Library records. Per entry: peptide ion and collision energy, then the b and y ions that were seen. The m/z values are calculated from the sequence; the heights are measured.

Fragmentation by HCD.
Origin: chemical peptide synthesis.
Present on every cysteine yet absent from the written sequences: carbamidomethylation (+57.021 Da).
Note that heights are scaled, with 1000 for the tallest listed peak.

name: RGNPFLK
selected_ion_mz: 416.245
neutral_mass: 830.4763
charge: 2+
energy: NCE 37
mz: [147.1128, 213.1164, 214.1299, 260.1969, 328.1728, 407.2653, 425.2256, 504.3181, 572.2939, 675.3824, 685.3780]
rel: [167, 12, 15, 47, 1000, 6, 54, 7, 292, 3, 33]
ann: ["y1", "b4^2", "b2", "y2", "b3", "y3", "b4", "y4", "b5", "y6", "b6"]

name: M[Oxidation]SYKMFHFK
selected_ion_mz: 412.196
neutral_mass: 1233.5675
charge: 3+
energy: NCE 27
mz: [147.1128, 216.1237, 235.0747, 289.6579, 294.1812, 355.1782, 398.1380, 402.6746, 419.2256, 431.2401, 471.2040, 500.7573, 544.2733, 578.3085, 657.2735, 709.3490, 804.3419, 837.4440]
rel: [465, 136, 111, 95, 588, 300, 71, 85, 402, 483, 60, 445, 1000, 489, 75, 730, 90, 162]
ann: ["y1", "y3^2", "b2", "y4^2", "y2", "y5^2", "b3", "b6^2", "y6^2", "y3", "b7^2", "y7^2", "y8^2", "y4", "b5", "y5", "b6", "y6"]

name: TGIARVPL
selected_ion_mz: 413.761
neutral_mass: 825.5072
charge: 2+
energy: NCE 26
mz: [132.1019, 159.0764, 229.1547, 250.1530, 272.1605, 299.6872, 328.2231, 334.7263, 343.1976, 348.2136, 363.2371, 484.3242, 499.2987, 555.3613, 598.3671, 668.4454, 695.4199, 725.4669]
rel: [3, 173, 324, 15, 66, 26, 22, 136, 9, 38, 12, 106, 102, 1000, 241, 340, 2, 363]
ann: ["y1", "b2", "y2", "b5^2", "b3", "b6^2", "y3", "y6^2", "b4", "b7^2", "y7^2", "y4", "b5", "y5", "b6", "y6", "b7", "y7"]

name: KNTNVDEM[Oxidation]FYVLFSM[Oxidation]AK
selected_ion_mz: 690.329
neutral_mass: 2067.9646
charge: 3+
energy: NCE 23
mz: [147.1128, 218.1499, 356.6885, 365.1853, 401.1905, 406.2227, 452.2173, 458.2358, 474.7082, 487.7544, 548.2424, 557.3042, 561.2886, 599.2858, 629.7740, 634.8063, 672.3311, 679.3083, 712.3698, 735.8503, 801.3737, 809.3845, 811.4382, 948.4091, 974.5016, 1095.4775, 1121.5699, 1258.5409, 1357.6093, 1470.6934]
rel: [47, 29, 64, 87, 27, 37, 296, 22, 162, 59, 126, 120, 17, 753, 279, 27, 125, 278, 1000, 71, 120, 40, 718, 250, 217, 358, 92, 157, 96, 16]
ann: ["y1", "y2", "y6^2", "y3", "b7^2", "y7^2", "y4", "b4", "b8^2", "y8^2", "b9^2", "b5", "y9^2", "y5", "b10^2", "y10^2", "b6", "b11^2", "y6", "b12^2", "b7", "b13^2", "y7", "b8", "y8", "b9", "y9", "b10", "b11", "b12"]

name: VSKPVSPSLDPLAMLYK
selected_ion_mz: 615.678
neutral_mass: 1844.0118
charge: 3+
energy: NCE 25
mz: [147.1128, 187.1077, 310.1761, 315.2027, 348.2080, 391.7240, 412.2554, 418.2409, 423.2602, 448.2660, 475.7544, 505.7795, 511.3239, 554.3007, 554.3058, 598.3559, 610.8479, 624.3389, 625.3378, 667.8549, 717.3891, 738.4219, 765.9155, 782.4407, 829.9630, 835.4746, 873.4789, 895.5247, 950.5016, 1010.5517, 1063.5856, 1150.6177]
rel: [75, 82, 48, 49, 42, 91, 28, 1000, 43, 74, 184, 351, 62, 92, 92, 208, 23, 153, 277, 42, 47, 176, 51, 225, 104, 984, 94, 119, 374, 293, 78, 51]
ann: ["y1", "b2", "y2", "b3", "b7^2", "b8^2", "b4", "y7^2", "y3", "b9^2", "y8^2", "b10^2", "b5", "y4", "b11^2", "b6", "b12^2", "y11^2", "y5", "y12^2", "y13^2", "y6", "y14^2", "b8", "y15^2", "y7", "y16^2", "b9", "y8", "b10", "y9", "y10"]